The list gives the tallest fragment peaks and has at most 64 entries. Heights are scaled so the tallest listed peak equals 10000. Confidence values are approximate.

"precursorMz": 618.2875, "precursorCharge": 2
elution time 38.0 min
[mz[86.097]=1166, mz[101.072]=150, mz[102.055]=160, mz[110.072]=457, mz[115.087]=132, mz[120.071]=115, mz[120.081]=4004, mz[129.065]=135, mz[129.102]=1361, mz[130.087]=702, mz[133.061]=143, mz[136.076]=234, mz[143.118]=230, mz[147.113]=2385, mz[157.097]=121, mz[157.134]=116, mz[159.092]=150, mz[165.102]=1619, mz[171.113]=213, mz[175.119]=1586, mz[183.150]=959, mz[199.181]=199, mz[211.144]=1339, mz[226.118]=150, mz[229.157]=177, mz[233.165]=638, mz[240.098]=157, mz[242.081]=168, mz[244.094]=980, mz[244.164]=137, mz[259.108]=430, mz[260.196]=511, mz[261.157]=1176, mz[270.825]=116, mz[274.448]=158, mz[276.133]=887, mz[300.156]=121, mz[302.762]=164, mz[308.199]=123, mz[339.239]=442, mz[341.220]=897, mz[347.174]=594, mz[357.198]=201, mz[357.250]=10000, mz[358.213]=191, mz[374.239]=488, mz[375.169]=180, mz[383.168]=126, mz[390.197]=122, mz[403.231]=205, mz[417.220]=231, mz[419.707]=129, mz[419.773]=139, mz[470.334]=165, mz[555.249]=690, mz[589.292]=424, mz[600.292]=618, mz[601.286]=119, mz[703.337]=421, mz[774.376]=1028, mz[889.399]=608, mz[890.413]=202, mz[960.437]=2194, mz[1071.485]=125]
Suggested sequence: FQADANGEIDR, 99%
Calculated mass: 1234.5578 Da
Matched intensity: 32%
Backbone bonds with an ion: 7 of 10
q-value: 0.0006
Protein: Laminin subunit gamma-1 (LanB2, P15215)
Position in protein: 1142-1152
Taxon: Drosophila melanogaster
Measured neutral mass: 1234.560 Da
Peak labels:
86.10	Imm-L/I
101.07	Imm-Q
102.06	Imm-E
120.08	Imm-F
175.12	y1
259.11	b2-NH3
276.13	b2
300.16	internal GEI
347.17	b3
403.23	y3
589.29	y5
703.34	y6
774.38	y7
889.40	y8
960.44	y9
1071.49	y10-NH3

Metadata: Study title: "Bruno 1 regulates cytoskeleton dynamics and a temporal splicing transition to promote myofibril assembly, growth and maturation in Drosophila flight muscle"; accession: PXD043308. The sample was prepared from Drosophila melanogaster. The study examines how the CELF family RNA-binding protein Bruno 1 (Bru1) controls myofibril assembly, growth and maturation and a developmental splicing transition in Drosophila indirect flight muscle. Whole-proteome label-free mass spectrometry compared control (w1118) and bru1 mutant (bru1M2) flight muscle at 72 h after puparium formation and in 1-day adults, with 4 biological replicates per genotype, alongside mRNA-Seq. The sample: material: flight muscle. Cleavage enzyme: trypsin. The fragmentation method was HCD, and the measurements were made on Q Exactive HF.